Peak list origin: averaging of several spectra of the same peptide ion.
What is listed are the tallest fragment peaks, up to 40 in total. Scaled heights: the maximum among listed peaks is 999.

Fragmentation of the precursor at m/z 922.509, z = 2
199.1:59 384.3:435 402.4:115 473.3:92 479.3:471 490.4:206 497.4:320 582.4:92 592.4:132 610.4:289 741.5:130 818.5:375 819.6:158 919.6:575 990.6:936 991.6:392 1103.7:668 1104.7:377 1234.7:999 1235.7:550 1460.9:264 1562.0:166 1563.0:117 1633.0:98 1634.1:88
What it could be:
  PNATIIMLATGTGIAPFR, very high
Mods: none
Chemical formula: C83H138N22O23S
Intensity explained: 99%
Backbone bonds with an ion: 10 of 17
Residues the ladder does not order: P1-N2, G11-I14, A15-R18
Fragment assignments:
199.1 59 n/a
384.3 435 b4
402.4 115 y3-NH3
473.3 92 y4-NH3
479.3 471 b5-H2O
490.4 206 y4
497.4 320 b5
582.4 92 a6
592.4 132 b6-H2O
610.4 289 b6
741.5 130 b7
818.5 375 y8
819.6 158 y8 iso1
919.6 575 y9
990.6 936 y10
991.6 392 y10 iso1
1103.7 668 y11
1104.7 377 y11 iso1
1234.7 999 y12
1235.7 550 y12 iso1
1460.9 264 y14
1562.0 166 y15
1563.0 117 y15 iso1
1633.0 98 y16
1634.1 88 y16 iso1

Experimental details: The sample comes from Zea mays. Precursor fragmentation: HCD. MS2 resolution: low (0.5 m/z tolerance).